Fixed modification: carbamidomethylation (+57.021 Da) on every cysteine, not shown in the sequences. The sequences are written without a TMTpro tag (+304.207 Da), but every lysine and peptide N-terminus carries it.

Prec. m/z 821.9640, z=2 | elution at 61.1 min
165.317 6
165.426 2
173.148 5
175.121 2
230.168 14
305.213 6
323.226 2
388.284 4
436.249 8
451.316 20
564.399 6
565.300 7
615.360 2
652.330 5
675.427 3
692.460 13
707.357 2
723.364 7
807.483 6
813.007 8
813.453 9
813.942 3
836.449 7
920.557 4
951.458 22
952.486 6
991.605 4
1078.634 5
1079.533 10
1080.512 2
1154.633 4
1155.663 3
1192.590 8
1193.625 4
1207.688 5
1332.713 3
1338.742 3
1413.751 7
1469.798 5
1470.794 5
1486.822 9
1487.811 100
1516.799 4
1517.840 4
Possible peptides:
* MESALDQLK (0.99)
Monoisotopic mass: 1641.9257 Da | Intensity explained: 35% | Protein: Transaldolase (TALDO1, P37837) | Position in protein: 11-19 | Precursor neutral mass: 1641.913 Da | Stretches of unproven order: none
Peak identities:
ion	m/z
intact tag	305.213
b1	436.249
y1	451.316
y2	564.399
b2	565.300
b3	652.330
y3-NH3	675.427
y3	692.460
b4	723.364
y4	807.483
precursor-NH3^2	813.453
b5	836.449
y5	920.557
y6	991.605
y7	1078.634
b7	1079.533
y8	1207.688

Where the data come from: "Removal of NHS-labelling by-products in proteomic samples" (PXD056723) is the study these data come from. The study's record names Homo sapiens and Bos taurus. Tryptic digests labelled with TMTpro, quenched/treated with Tris, hydroxylamine or methylamine (or methanol, ammonium hydroxide for protein mix, 3 h); channels pooled and phosphopeptides enriched with magnetic Zr IMAC beads; LC-MS/MS on Orbitrap Ascend. Experimental condition: strain: Expi293; material: cell line tryptic peptides; treatment: Tris quench. The peptides result from digestion with trypsin. How were the spectra acquired? On Orbitrap Ascend, using HCD.